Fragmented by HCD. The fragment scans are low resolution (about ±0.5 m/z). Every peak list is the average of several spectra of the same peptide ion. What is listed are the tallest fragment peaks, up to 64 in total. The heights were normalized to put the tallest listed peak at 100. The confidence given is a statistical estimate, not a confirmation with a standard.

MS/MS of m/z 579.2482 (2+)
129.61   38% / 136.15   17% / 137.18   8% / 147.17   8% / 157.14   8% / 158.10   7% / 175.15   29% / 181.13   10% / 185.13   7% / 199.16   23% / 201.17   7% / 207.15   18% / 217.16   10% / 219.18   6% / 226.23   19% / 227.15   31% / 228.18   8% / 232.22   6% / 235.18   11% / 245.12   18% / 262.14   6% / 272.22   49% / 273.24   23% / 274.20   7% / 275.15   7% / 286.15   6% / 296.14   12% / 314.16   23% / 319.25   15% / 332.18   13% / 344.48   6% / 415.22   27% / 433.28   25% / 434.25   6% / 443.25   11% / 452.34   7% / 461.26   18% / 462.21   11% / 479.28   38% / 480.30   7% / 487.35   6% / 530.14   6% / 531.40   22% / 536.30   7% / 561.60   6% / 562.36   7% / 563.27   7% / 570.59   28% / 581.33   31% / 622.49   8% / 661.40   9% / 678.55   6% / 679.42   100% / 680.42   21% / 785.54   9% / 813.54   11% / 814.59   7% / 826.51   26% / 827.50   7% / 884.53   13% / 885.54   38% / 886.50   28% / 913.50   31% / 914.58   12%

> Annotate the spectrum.
* 175.15 = y1 +R
* 232.22 = y2 +G
* 319.25 = y3 +S
* 679.42 = y6 +VTC[Carbamidomethyl]
* 826.51 = y7 +F
* 913.50 = y8 +S
* 245.12 = b2 +ED
* 332.18 = b3 +S
* 157.14 = y1-H2O
* 562.36 = y5-H2O
* 563.27 = y5-NH3
* 227.15 = b2-H2O
* 314.16 = b3-H2O
* 217.16 = a2
* 461.26 = b4-H2O or y4-H2O
* 479.28 = y4 or b4
* 661.40 = b6-H2O or y6-H2O
* 570.59 = p-H2O^2
* 680.42 = y6 iso1
* 827.50 = y7 iso1
* 914.58 = y8 iso1

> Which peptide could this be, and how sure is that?
EDSFVTC[Carbamidomethyl]SGR
ID confidence: firm, 99%

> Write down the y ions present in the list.
y1, y2, y3, y6, y7 and y8.

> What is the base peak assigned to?
m/z 679.42 is due to y6, that is, the last 6 residues (VTCSGR), charge 1+.

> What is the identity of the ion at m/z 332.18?
m/z 332.18 is assigned as b3, that is, the first 3 residues (EDS), charge 1+.

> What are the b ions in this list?
b2 and b3.